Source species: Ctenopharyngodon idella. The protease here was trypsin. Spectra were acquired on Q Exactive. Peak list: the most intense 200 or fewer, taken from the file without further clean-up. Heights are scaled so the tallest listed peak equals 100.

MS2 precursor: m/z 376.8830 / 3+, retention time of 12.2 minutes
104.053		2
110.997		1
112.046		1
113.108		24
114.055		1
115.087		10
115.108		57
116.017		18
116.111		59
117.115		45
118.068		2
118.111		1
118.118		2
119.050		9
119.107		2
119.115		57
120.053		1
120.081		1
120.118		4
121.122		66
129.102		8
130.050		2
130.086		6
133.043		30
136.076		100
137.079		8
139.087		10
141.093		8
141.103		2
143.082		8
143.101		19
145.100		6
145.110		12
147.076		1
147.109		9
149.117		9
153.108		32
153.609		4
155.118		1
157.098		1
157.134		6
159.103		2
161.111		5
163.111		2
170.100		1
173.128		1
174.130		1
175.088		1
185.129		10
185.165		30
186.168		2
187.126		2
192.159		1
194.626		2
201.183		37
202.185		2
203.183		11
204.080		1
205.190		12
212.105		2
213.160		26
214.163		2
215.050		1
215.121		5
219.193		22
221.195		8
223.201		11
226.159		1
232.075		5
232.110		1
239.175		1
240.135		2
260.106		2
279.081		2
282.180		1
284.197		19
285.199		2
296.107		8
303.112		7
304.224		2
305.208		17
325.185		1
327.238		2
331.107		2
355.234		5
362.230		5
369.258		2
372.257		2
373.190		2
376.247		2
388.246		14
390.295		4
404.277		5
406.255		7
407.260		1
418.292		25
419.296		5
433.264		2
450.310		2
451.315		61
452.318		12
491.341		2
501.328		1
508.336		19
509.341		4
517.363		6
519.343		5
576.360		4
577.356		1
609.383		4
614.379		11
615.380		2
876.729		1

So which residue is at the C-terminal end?
Lysine [K].

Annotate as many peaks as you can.
tag reporter (113.108), tag reporter (115.108), tag reporter (116.111), tag reporter (117.115), tag reporter (118.111), tag reporter (118.118), tag reporter (119.107), tag reporter (119.115), tag reporter (120.118), tag reporter (121.122), C(cam) immonium (133.043), Y immonium (136.076), Y immonium M+1 (137.079), a2 (185.165), a2 M+1 (186.168), b2 (213.160), b2 M+1 (214.163), y1^2 (226.159), b3 (284.197), b3 M+1 (285.199), internal AAC[Carbamidomethyl] (303.112), a4 (327.238), b4 (355.234), y1 (451.315), y1 M+1 (452.318), y2 (614.379), y2 M+1 (615.380)

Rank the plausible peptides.
VLAAC[Carbamidomethyl]YK[iTRAQ8plex]
Reliability: 0.95
Next best: none found

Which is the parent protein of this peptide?
Fructose-bisphosphate aldolase (A0A162BDC4), residues 209 to 215.